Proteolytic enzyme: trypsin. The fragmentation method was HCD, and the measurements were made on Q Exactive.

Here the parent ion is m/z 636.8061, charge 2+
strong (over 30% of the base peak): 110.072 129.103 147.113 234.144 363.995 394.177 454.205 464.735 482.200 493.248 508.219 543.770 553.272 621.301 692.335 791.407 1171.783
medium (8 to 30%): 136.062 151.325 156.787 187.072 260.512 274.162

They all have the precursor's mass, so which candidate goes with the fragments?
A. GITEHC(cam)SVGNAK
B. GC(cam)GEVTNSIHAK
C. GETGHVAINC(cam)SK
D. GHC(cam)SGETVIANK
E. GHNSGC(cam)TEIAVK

Final answer: C, GETGHVAINC(cam)SK. A count of matched b and y ions gives 1 for A, 1 for B, 12 for C, 1 for D and 1 for E.

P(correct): 99%
Marked peaks: imm(H) = 110.072, y(1)-H2O = 129.103, y(1) = 147.113, b(2) = 187.072, y(2) = 234.144, y(3) = 394.177, a(5) = 454.205, y(8)²⁺ = 464.735, b(5) = 482.200, y(9)²⁺ = 493.248, y(4) = 508.219, y(10)²⁺ = 543.770, y(5) = 621.301, y(6) = 692.335, y(7) = 791.407